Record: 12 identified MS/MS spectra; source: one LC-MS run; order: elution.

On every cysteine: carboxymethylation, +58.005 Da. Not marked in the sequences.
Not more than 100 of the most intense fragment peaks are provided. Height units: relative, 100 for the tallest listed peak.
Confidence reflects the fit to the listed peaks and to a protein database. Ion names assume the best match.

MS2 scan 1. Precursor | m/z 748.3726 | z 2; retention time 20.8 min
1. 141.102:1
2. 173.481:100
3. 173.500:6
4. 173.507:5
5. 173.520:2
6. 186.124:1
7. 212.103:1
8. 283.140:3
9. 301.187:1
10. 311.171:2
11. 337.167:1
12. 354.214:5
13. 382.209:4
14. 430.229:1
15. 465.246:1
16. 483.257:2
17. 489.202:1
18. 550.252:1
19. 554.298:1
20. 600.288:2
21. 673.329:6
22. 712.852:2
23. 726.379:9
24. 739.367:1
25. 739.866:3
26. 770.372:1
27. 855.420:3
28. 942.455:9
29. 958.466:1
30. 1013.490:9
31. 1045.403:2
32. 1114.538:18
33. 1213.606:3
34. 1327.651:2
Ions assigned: y3 +GPK = 301.19, y4 +E = 430.23, y7 +PAQ = 726.38, y8 +E = 855.42, y9 +S = 942.46, y10 +A = 1013.49, y11 +T = 1114.54, y12 +V = 1213.61, y13 +N = 1327.65, y14++ +P = 712.85, b3 +APN = 283.14, b4 +V = 382.21, b5 +T = 483.26, b6 +A = 554.30, b8 +SE = 770.37, b5-H2O = 465.25, a2 = 141.10, a4 = 354.21, parent-H2O++ = 739.37, parent-NH3++ = 739.87, int(PNV) = 311.17
Proposed sequence: APNVTASEPAQEGPK, 99%

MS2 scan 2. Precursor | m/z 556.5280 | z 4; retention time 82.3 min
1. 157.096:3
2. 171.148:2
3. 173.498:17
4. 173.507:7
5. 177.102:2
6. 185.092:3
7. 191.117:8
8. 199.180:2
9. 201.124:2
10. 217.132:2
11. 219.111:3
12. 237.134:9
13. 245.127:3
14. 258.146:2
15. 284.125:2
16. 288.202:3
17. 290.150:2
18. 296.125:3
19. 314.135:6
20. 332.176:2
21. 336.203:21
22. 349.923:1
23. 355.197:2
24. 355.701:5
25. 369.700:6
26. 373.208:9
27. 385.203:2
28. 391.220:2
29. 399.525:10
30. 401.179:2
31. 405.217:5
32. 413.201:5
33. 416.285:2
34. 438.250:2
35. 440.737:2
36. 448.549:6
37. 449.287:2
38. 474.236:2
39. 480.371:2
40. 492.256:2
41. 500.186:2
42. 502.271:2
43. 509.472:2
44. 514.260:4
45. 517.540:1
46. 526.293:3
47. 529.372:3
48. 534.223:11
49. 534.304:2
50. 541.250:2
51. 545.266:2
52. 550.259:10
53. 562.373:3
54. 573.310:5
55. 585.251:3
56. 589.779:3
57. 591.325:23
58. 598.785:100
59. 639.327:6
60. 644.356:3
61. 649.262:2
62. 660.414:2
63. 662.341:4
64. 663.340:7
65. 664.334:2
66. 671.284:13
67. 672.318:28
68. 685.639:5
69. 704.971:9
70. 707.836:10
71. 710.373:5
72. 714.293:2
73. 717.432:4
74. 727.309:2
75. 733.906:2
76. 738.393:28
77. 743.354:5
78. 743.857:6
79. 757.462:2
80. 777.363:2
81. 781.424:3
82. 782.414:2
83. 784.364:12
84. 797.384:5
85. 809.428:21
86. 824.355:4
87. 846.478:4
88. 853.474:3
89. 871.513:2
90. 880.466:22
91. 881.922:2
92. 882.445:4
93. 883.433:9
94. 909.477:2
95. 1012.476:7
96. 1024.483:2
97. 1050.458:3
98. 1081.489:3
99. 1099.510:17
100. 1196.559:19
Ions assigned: y3 +PEK = 373.21, y4 +C = 534.22, y5 +H = 671.28, y6 +L = 784.36, y7 +V = 883.43, y8 +E = 1012.48, y9 +S = 1099.51, y9++ = 550.26, y10 +P = 1196.56, y10++ = 598.79, y10+++ = 399.53, y11++ +F = 672.32, y11+++ = 448.55, y12++ +A = 707.84, y13++ +A = 743.35, b2 +VH = 237.13, b3 +V = 336.20, b4++ +P = 217.13, b5 +T = 534.30, b6 +G = 591.33, b7 +F = 738.39, b7++ = 369.70, b8 +A = 809.43, b8++ = 405.22, b9 +A = 880.47, b9++ = 440.74, y2-H2O = 258.15, y3-H2O = 355.20, y9-H2O = 1081.49, y9-H2O++ = 541.25, y10-H2O++ = 589.78, b6-H2O = 573.31, int(PS-CO) = 157.10, int(PS) = 185.09, int(FA-CO) = 191.12, int(FA) = 219.11, int(FP) = 245.13, int(FAA) = 290.15, int(PSE-H2O) = 296.13, int(PSE) = 314.14, int(PSEV) = 413.20, int(PTGFA) = 474.24, y13++ M+1 = 743.86
Proposed sequence: VHVPTGFAAFPSEVLHCPEK, 99%

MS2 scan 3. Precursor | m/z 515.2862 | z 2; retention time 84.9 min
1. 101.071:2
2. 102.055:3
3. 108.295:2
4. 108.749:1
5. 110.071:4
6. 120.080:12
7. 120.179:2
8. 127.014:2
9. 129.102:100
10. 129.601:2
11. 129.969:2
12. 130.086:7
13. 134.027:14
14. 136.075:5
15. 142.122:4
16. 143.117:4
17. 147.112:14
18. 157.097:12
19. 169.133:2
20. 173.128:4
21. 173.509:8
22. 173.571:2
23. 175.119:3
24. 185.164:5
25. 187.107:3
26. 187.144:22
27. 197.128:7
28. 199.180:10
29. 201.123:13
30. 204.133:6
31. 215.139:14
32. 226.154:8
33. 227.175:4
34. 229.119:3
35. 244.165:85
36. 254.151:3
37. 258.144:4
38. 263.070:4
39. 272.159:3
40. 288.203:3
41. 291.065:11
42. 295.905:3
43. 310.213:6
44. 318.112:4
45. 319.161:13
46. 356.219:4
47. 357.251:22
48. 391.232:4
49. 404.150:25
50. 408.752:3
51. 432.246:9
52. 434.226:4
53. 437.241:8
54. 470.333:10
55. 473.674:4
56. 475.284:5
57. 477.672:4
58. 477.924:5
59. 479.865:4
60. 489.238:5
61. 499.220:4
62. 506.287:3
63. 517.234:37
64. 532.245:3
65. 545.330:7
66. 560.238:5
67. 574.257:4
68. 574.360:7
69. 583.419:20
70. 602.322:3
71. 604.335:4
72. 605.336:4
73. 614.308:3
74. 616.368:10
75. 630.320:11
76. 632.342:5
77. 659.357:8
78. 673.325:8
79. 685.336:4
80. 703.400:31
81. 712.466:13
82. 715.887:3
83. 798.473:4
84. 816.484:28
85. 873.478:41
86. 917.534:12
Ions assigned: y1 +K = 147.11, y2 +P = 244.17, y3 +I = 357.25, y4 +L = 470.33, y5 +L = 583.42, y6 +E = 712.47, y7 +C = 873.48, y7++ = 437.24, b2 +GV = 157.10, b3 +C = 318.11, b5 +EL = 560.24, b6 +L = 673.33, y1-NH3 = 130.09, y2-H2O = 226.15, a2 = 129.10, a5 = 532.25, parent-H2O++ = 506.29, int(LL-CO) = 199.18, int(LL) = 227.18, int(CE-CO) = 263.07, int(CE) = 291.07, int(ELL) = 356.22, int(CEL) = 404.15, int(CELL) = 517.23, immonium E = 102.06
Proposed sequence: GVCELLIPK, 99%

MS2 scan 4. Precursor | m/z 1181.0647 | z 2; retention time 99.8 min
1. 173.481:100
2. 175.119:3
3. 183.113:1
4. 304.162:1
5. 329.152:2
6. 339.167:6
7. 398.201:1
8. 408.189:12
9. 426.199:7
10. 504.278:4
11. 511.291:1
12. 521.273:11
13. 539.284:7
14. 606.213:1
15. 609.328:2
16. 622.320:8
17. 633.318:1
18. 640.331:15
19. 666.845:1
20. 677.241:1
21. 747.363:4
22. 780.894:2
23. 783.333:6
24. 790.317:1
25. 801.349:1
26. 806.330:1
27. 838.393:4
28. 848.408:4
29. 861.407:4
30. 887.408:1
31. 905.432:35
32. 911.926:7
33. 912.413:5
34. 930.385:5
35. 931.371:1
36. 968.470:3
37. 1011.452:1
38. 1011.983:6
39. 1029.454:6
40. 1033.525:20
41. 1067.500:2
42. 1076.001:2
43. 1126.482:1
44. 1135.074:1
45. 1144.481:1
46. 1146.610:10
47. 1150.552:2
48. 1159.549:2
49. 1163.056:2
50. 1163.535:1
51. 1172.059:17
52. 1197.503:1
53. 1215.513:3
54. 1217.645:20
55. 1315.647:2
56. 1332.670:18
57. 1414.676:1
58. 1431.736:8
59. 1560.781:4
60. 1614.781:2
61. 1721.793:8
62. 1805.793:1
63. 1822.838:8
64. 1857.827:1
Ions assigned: y1 +R = 175.12, y2 +E = 304.16, y4 +SL = 504.28, y5 +E = 633.32, y6 +N = 747.36, y7 +T = 848.41, y8 +G = 905.43, y9 +K = 1033.53, y10 +L = 1146.61, y11 +A = 1217.65, y11++ = 609.33, y12 +D = 1332.67, y12++ = 666.85, y13 +V = 1431.74, y14 +E = 1560.78, y14++ = 780.89, y15 +C = 1721.79, y15++ = 861.41, y16 +T = 1822.84, y16++ = 911.93, y17++ +L = 968.47, y18++ +S = 1011.98, y19++ +Q = 1076.00, b3 +(pyro)-QVQ = 339.17, b4 +S = 426.20, b5 +L = 539.28, b6 +T = 640.33, b7 +C = 801.35, b8 +E = 930.39, b9 +V = 1029.45, b10 +D = 1144.48, b11 +A = 1215.51, b15 = 1614.78, b17 +NE = 1857.83, y8-H2O = 887.41, y12-NH3 = 1315.65, y16-NH3 = 1805.79, y19-NH3++ = 1067.50, b4-H2O = 408.19, b5-H2O = 521.27, b6-H2O = 622.32, b7-H2O = 783.33, b9-H2O = 1011.45, b10-H2O = 1126.48, b11-H2O = 1197.50, a2 = 183.11, a4 = 398.20, a5 = 511.29, parent-H2O++ = 1172.06
Proposed sequence: (pyro)-QVQSLTCEVDALKGTNESLER, 99%

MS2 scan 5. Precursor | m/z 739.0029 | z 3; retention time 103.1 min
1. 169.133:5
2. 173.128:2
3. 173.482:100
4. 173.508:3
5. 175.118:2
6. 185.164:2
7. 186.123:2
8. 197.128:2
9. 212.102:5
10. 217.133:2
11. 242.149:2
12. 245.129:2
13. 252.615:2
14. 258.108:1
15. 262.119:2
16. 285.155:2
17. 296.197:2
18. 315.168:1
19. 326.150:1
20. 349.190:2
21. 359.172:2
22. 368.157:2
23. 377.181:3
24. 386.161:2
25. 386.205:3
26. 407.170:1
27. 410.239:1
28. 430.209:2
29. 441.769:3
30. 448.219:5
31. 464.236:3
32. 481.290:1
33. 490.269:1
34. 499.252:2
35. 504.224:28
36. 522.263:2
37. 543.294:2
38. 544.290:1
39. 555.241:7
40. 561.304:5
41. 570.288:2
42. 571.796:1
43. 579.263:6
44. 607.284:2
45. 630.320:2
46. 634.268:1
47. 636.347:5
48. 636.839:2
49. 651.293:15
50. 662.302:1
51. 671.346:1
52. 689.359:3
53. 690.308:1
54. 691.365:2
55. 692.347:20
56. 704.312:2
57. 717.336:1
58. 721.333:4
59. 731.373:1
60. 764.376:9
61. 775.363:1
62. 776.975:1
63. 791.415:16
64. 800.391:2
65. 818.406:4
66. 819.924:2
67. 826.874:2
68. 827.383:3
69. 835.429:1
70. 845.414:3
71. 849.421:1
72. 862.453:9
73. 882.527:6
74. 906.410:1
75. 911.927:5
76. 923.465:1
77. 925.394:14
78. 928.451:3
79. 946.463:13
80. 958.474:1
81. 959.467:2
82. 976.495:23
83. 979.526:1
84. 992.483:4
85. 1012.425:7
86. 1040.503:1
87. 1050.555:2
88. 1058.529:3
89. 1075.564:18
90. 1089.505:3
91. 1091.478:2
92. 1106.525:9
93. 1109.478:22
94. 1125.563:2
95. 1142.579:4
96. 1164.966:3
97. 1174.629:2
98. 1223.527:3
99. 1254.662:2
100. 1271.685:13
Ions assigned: y1 +R = 175.12, y3 +AC = 407.17, y4 +P = 504.22, y4++ = 252.62, y5 +F = 651.29, y5++ = 326.15, y6 +L = 764.38, y7 +C = 925.39, y8 +S = 1012.43, y9 +P = 1109.48, y9++ = 555.24, y10 +N = 1223.53, b2 +GK = 186.12, b3 +E = 315.17, b4 +A = 386.21, b6 +PF = 630.32, b7 +T = 731.37, b8 +N = 845.41, b9 +F = 992.48, b10 +N = 1106.53, y5-NH3 = 634.27, y9-H2O = 1091.48, b10-NH3 = 1089.51, int(FNP) = 359.17, int(PFTNF) = 607.28, int(PFTNFN) = 721.33
Proposed sequence: GKEAPFTNFNPSCLFPACR, 99%
Likely also present: ASAFALQEQPVVNAVIDDTTK (3+), giving b4 = 377.18, b5 = 448.22, y4 = 464.24, b6 = 561.30, y5 = 579.26, b7 = 689.36, y6 = 692.35, y7 = 791.42, b8 = 818.41, y8 = 862.45, b9 = 946.46, y9 = 976.50, y10 = 1075.56, b11 = 1142.58, y11 = 1174.63, y12 = 1271.69

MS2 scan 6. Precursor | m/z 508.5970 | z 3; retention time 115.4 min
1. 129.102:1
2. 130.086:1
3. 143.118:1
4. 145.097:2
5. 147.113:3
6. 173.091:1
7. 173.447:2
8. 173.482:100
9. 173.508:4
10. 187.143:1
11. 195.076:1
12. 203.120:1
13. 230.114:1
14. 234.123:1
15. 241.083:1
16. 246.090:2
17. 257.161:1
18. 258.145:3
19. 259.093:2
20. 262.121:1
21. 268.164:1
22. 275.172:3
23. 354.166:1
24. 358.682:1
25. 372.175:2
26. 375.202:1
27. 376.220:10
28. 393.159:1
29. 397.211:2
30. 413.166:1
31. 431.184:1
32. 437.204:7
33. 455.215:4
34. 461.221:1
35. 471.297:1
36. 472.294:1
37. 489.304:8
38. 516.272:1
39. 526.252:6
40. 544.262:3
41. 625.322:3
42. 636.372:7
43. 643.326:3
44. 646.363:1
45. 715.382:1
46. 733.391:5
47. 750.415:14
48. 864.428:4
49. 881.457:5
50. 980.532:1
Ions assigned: y1 +K = 147.11, y2 +Q = 275.17, y3 +T = 376.22, y4 +L = 489.30, y5 +F = 636.37, y6 +N = 750.42, y7 +M = 881.46, y8 +V = 980.53, b2 +EE = 259.09, b3 +L = 372.18, b5 +TA = 544.26, b6 +V = 643.33, y1-H2O = 129.10, y1-NH3 = 130.09, y2-H2O = 257.16, y2-NH3 = 258.15, y4-H2O = 471.30, y6-NH3 = 733.39, y7-NH3 = 864.43, b2-H2O = 241.08, b3-H2O = 354.17, b4-H2O = 455.22, b5-H2O = 526.25, b6-H2O = 625.32, int(NFL) = 375.20, int(MNF) = 393.16
Proposed sequence: EELTAVMNFLTQK, 99%

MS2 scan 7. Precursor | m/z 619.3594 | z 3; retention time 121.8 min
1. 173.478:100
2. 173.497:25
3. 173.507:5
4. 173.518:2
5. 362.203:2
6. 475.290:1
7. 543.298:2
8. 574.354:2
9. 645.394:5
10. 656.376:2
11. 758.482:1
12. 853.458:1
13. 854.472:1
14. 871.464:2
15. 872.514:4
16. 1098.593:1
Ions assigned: y3 +SQK = 362.20, y4 +L = 475.29, y5 +V = 574.35, y6 +A = 645.39, y7 +I = 758.48, y8 +N = 872.51, b5 = 543.30, b6 +L = 656.38, b8 +QS = 871.46, b10 +IN = 1098.59, b8-H2O = 853.46
Proposed sequence: FGPQILQSINIAVLSQK, 90%

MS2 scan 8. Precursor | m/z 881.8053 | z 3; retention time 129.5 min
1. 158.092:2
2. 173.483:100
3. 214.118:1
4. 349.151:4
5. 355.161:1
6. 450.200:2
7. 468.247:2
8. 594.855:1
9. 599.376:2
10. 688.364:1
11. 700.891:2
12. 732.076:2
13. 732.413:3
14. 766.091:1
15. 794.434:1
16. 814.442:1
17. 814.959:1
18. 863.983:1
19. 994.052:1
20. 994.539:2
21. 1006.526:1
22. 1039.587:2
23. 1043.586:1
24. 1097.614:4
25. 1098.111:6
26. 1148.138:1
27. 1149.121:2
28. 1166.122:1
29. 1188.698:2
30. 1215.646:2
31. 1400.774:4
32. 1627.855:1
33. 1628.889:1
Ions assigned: y5 = 599.38, y10 = 1188.70, y10++ = 594.86, y12 +PD = 1400.77, y12++ = 700.89, y15++ +GGI = 814.44, y16++ +V = 863.98, y20++ = 1097.61, y21++ +T = 1148.14, b3 +NAY = 349.15, b4 +T = 450.20, a2 = 158.09, y20++ M+1 = 1098.11
Proposed sequence: NAYTPQEIVGGIPDPEHLLPELLK, 90%

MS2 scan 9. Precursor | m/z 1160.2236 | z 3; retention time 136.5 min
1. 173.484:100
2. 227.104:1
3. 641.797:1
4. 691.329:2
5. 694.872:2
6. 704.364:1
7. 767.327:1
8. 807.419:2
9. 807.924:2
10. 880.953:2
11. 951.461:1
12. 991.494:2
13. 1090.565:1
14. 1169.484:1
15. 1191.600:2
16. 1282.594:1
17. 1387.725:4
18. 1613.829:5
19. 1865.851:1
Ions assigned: y7 = 704.36, y9 +TW = 991.49, y10 +V = 1090.57, y11 +T = 1191.60, y13 +PV = 1387.73, y15 +PE = 1613.83, y15++ = 807.42, y16++ +F = 880.95, b7 = 767.33, b9 +AL = 951.46, b11 +GC = 1169.48, b12 +L = 1282.59, b12++ = 641.80, b13++ +V = 691.33, b17 = 1865.85, y15++ M+1 = 807.92
Proposed sequence: DVSDHNVALGCLVSSYFPEPVTVTWNSGALSR, 90%

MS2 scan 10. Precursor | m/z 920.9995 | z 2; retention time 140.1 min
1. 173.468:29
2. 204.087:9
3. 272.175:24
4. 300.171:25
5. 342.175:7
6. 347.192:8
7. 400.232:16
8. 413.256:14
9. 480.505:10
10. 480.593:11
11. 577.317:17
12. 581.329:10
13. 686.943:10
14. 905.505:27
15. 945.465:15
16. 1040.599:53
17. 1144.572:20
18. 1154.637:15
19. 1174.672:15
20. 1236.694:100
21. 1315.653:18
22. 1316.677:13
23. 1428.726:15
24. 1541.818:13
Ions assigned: y3 +AEK = 347.19, y10 = 1040.60, y11 +N = 1154.64, y12 +C = 1315.65, y13 +L = 1428.73, y14 +L = 1541.82, b2 +WL = 300.17, b3 +L = 413.26, a2 = 272.18, int(PGLAEL) = 581.33
Proposed sequence: WLLLCNPGLAELIAEK, 90%

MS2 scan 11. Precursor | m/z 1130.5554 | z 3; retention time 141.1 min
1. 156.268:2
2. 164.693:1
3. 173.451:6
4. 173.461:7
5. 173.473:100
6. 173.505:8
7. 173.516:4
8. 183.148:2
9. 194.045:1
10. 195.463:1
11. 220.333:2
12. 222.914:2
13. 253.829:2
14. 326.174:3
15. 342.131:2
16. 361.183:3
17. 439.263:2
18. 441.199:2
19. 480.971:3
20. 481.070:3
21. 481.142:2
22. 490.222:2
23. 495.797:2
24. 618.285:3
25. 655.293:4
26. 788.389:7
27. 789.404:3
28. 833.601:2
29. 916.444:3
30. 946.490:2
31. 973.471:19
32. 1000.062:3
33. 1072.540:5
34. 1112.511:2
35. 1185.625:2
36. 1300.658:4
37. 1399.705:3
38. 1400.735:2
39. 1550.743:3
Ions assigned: y3 +GER = 361.18, y4 +E = 490.22, y5 +Q = 618.29, y7 +GL = 788.39, y8 +Q = 916.44, y9 +G = 973.47, y10 +V = 1072.54, y11 +L = 1185.63, y12 +D = 1300.66, y13 +V = 1399.71, b3 +VEP = 326.17, b4 +I = 439.26, b14 = 1550.74, b8-H2O = 946.49, int(PDE) = 342.13, int(PDEV) = 441.20, int(PDEVVD) = 655.29
Proposed sequence: VEPIPWNQAEGDLTPDEVVDLVGQGLQEGER, 90%

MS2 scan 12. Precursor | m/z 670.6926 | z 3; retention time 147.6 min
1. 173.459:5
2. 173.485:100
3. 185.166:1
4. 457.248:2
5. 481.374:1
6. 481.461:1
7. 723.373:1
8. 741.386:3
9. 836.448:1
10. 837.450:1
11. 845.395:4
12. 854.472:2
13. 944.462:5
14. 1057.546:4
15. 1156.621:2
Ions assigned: y3 +YFK = 457.25, y6 +NCI = 845.40, y7 +V = 944.46, y8 +L = 1057.55, y9 +V = 1156.62, b7 = 741.39, b8 +L = 854.47, b7-H2O = 723.37, b8-NH3 = 837.45
Proposed sequence: QLSPDTVLVLVNCIYFK, 90%

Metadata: Organism: Sus scrofa. Conditions of this sample: material: vocal fold; treatment: native (not decellularized). The sample was digested using trypsin. Instrument: Orbitrap Fusion.